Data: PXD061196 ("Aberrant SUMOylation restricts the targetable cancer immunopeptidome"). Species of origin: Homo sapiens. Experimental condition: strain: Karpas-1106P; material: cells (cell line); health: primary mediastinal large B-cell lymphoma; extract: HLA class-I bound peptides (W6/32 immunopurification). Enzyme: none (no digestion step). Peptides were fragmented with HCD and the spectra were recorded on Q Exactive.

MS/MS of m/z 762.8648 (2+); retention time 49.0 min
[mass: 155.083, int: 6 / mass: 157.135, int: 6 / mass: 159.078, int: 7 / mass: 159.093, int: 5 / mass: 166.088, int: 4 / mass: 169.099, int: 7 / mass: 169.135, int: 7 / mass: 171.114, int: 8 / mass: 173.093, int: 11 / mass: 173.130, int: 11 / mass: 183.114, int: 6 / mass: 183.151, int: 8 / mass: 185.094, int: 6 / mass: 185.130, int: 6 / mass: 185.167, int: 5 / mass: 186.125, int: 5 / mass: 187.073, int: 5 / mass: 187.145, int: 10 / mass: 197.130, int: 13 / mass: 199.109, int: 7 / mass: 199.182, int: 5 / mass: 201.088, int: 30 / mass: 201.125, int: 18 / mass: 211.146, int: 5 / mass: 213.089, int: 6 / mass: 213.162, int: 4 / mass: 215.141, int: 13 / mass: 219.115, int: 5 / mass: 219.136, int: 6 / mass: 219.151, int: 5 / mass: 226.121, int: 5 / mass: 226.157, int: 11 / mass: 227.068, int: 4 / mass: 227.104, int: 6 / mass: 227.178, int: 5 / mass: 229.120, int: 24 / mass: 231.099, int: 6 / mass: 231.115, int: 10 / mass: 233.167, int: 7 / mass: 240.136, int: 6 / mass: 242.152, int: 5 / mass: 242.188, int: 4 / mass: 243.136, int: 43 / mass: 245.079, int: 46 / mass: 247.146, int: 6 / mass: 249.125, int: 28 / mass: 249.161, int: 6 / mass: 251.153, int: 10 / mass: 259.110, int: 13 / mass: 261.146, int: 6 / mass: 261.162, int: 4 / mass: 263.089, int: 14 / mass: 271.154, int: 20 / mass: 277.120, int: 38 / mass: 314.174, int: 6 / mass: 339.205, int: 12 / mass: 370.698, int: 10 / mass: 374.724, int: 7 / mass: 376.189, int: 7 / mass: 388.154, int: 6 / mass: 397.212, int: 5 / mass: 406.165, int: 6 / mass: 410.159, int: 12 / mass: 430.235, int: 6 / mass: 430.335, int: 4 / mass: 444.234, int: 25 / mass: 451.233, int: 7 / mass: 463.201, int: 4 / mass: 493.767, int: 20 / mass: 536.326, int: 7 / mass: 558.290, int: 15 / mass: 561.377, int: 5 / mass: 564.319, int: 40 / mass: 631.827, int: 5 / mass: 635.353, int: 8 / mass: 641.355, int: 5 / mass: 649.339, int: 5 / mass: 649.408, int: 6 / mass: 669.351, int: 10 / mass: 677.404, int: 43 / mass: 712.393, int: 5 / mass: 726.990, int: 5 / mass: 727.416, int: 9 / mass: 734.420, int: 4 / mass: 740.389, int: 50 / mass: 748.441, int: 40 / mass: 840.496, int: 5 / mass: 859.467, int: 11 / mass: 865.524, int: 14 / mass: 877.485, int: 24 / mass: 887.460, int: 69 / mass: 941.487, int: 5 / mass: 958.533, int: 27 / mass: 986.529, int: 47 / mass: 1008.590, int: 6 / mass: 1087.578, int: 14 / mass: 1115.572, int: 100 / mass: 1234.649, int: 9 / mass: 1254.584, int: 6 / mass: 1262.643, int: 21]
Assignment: RNPPGFAFVEFED
Confidence: high, 99%
PTMs: none
Molecular formula: C71H97N17O21
Calculated mass: 1523.7045 Da
Bonds covered: 7 of 12
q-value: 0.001
Residues the ladder does not order: R1-N2, P3-F6, E12-D13
Peak assignments:
263.089 → y2
410.159 → y3
1254.584 → y11
271.154 → b2
669.351 → b6
740.389 → b7
370.698 → b7^2+
887.460 → b8
444.234 → b8^2+
986.529 → b9
493.767 → b9^2+
1115.572 → b10
558.290 → b10^2+
1262.643 → b11
631.827 → b11^2+
245.079 → y2-H2O
641.355 → a6
712.393 → a7
859.467 → a8
958.533 → a9
1087.578 → a10
1234.649 → a11
376.189 → int. FVE
388.154 → int. EFE-H2O
406.165 → int. EFE